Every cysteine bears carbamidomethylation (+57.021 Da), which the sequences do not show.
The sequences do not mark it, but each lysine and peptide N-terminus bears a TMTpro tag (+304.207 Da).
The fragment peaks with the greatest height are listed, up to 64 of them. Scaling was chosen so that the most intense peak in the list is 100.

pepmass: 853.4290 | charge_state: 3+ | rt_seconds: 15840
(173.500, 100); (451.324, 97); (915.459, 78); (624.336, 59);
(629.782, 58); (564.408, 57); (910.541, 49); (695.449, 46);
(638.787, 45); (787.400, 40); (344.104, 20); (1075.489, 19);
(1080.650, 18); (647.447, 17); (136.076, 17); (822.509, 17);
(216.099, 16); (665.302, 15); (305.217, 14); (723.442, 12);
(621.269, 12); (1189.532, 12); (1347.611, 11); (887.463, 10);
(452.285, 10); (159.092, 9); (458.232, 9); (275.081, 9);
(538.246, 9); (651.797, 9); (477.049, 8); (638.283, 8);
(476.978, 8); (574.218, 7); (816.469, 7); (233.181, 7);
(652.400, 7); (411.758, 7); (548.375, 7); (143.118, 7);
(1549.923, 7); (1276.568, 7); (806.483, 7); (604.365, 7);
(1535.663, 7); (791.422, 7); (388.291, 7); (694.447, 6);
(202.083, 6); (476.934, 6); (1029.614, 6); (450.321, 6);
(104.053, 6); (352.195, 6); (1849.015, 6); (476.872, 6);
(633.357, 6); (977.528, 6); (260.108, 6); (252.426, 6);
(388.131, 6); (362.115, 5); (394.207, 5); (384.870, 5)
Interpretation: FGDYQCNSAMGISQMLK
Probability: 99%
Modifications: only the fixed ones
Molecular formula: C98[13C]14H178N24[15N]4O33S3
Calculated monoisotopic mass: 2557.2624 Da
Precursor mass error: +1.1 ppm
Share of listed intensity explained: 56%
Bond coverage: 14 of 16
From protein: Arginine--tRNA ligase, cytoplasmic (Rars1, Q9D0I9)
Location: 110-126
Organism: Mus musculus
Precursor neutral mass: 2557.265 Da
Order taken from the database: G2-D3, S13-Q14
Peak assignments: {"immonium M": 104.053, "immonium Y": 136.076, "internal NS": 202.083, "internal SQ": 216.099, "internal QM": 260.108, "internal CN": 275.081, "cleaved tag": 305.217, "internal CNS-H2O": 344.104, "internal CNS": 362.115, "y1+": 451.324, "b1+": 452.285, "y2+": 564.408, "b3+": 624.336, "y9-NH3++": 633.357, "y3+": 695.449, "b4+": 787.400, "y4-NH3+": 806.483, "a5+": 887.463, "y5+": 910.541, "b5+": 915.459, "b6+": 1075.489, "y7+": 1080.650, "b7+": 1189.532, "b8+": 1276.568, "b9+": 1347.611, "b11+": 1535.663}

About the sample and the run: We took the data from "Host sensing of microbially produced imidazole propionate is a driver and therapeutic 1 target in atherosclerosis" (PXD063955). organism=Mus musculus. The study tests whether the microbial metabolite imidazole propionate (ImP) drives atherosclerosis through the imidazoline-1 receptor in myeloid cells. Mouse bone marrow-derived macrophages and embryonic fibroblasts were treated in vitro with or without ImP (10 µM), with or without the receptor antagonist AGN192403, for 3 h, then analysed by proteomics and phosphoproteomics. Digestion was done with trypsin. The instrument was Orbitrap Fusion, and the fragmentation method was HCD.